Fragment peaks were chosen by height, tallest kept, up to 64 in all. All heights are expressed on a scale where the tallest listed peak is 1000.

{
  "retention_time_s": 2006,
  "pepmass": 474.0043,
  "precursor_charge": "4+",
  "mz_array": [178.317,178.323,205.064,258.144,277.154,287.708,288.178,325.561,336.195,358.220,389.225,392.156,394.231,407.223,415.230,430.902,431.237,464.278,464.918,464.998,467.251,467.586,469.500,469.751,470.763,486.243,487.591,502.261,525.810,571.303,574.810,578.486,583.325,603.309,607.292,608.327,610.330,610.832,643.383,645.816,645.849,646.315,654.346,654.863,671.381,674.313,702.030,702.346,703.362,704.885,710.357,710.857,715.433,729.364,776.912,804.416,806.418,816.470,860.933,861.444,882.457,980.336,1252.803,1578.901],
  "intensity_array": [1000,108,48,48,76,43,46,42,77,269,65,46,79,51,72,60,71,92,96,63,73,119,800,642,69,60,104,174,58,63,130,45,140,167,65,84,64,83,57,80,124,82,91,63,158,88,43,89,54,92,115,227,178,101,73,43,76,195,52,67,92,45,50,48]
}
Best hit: RNTHQVALLDAATSGNPK [0.99]
Theoretical neutral mass: 1891.9864 Da; Intensity explained: 43%; Bonds covered: 13 of 17; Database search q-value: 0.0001
Peak annotations:
469.500  precursor-H2O 4+
469.751  precursor-NH3 4+
502.261  y5
603.309  y6
583.325  c10 2+
574.810  b10 2+
645.849  b12 2+
729.364  z8
704.885  c13 2+
882.457  c17 2+
654.346  c5
610.832  b11 2+ isotope
776.912  c15 2+
415.230  y4
431.237  b12 3+ isotope
389.225  c3
610.330  b11 2+
571.303  z12 2+
430.902  b12 3+
486.243  z5
525.810  c9 2+
860.933  z17 2+
407.223  b11 3+
288.178  c2

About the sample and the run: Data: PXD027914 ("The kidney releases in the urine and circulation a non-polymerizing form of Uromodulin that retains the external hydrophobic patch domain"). Experimental condition: organism: Homo sapiens; method: Orbitrap Fusion Lumos, trypsin digest, EThcD. The protease here was trypsin. Dissociation method: EThcD.